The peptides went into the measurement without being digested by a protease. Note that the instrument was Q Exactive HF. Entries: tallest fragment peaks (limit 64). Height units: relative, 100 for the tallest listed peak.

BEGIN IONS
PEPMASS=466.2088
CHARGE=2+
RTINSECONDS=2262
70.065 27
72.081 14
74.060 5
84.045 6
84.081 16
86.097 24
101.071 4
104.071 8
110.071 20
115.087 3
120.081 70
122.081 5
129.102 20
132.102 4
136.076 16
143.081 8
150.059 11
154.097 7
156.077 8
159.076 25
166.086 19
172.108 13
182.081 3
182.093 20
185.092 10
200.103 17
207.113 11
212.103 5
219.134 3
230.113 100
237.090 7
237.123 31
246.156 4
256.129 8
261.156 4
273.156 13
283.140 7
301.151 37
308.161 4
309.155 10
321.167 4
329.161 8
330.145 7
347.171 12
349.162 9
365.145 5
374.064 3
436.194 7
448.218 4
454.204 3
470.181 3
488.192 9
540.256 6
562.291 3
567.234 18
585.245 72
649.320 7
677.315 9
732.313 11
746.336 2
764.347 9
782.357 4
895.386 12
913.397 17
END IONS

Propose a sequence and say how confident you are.
* QAFPGGHSM: very high, 99%

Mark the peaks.
70.065 is P immonium; 84.045 is Q-NH3 immonium; 101.071 is a1+; 110.071 is H immonium; 120.081 is F immonium; 150.059 is y1+; 172.108 is a2+; 182.093 is b2-H2O+; 200.103 is b2+; 212.103 is internal-PGG; 237.090 is y2+; 329.161 is b3-H2O+; 330.145 is b3-NH3+; 347.171 is b3+; 349.162 is internal-PGGH; 436.194 is internal-PGGHS; 470.181 is y5-H2O+; 488.192 is y5+; 540.256 is b6-H2O+; 567.234 is y6-H2O+; 585.245 is y6+; 677.315 is b7-H2O+; 732.313 is y7+; 764.347 is b8-H2O+; 782.357 is b8+